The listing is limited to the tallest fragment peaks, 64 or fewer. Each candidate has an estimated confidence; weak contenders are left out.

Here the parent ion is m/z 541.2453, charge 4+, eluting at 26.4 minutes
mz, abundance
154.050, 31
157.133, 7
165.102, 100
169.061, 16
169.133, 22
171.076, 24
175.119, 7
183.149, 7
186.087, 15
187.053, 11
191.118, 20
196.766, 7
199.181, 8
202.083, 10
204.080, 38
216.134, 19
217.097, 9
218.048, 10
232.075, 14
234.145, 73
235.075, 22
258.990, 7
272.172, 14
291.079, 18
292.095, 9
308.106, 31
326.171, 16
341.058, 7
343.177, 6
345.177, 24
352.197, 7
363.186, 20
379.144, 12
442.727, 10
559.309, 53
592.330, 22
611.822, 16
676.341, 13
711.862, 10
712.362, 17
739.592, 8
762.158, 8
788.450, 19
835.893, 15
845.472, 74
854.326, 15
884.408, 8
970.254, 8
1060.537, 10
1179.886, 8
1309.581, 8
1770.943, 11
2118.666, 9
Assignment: FC[Carbamidomethyl]ANSC[Carbamidomethyl]AEC[Carbamidomethyl]HRPIPVESK 90%
PTMs: carbamidomethylation on C2, carbamidomethylation on C6 and carbamidomethylation on C9; Monoisotopic mass: 2160.9503 Da; Precursor mass error: +0.8 ppm; Intensity explained: 29%; Species: Dicentrarchus labrax; Precursor neutral mass: 2160.952 Da; Order not fixed by the main ion series: F1-C2, N4-C6, C9-I13, P14-V15, S17-K18
What each peak is: {"234.145": "y2", "363.186": "y3", "559.309": "y5", "611.822": "y10(2+)", "676.341": "y11(2+)", "711.862": "y12(2+)", "308.106": "b2", "379.144": "b3", "216.134": "y2-H2O", "345.177": "y3-H2O", "326.171": "internal PVE"}

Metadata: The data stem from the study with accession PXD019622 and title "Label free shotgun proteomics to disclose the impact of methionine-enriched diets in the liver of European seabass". organism=Dicentrarchus labrax. Sample conditions: material: liver; time: 85 days of feeding. Digest: trypsin. The instrument in this experiment was Q Exactive.